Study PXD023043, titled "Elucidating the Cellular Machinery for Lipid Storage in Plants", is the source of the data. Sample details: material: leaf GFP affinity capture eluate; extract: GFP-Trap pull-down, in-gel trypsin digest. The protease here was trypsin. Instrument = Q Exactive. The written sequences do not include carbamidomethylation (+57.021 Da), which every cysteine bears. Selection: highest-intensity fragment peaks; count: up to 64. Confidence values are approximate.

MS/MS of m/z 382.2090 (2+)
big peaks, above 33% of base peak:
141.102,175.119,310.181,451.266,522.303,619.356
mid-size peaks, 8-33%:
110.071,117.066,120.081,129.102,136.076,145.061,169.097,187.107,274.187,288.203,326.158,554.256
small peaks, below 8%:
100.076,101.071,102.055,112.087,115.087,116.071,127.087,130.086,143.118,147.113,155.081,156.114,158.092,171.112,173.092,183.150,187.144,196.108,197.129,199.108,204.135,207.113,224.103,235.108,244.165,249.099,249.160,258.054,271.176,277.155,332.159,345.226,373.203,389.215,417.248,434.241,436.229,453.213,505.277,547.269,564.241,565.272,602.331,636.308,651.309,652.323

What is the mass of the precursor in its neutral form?
Result 762.403 Da; calc: (m/z − 1.00728) × 2.

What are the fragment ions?
m/z 175.119: y1 +R
m/z 288.203: y2 +L
m/z 451.266: y3 +Y
m/z 522.303: y4 +A
m/z 619.356: y5 +P
m/z 310.181: y5^2
m/z 145.061: b2 +GS
m/z 158.092: y1-17
m/z 271.176: y2-17
m/z 434.241: y3-17
m/z 505.277: y4-17
m/z 602.331: y5-17
m/z 224.103: b3-18
m/z 117.066: a2
m/z 373.203: precursor-18^2
m/z 141.102: int. PA-28
m/z 169.097: int. PA
m/z 207.113: int. AY-28
m/z 235.108: int. AY
m/z 249.160: int. YL-28
m/z 277.155: int. YL
m/z 332.159: int. PAY
m/z 112.087: R-17 immonium
m/z 136.076: Y immonium

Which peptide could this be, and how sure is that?
GSPAYLR
Posterior probability: 0.99

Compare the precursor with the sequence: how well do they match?
Calculated m/z: 382.2085; error: +1.3 ppm.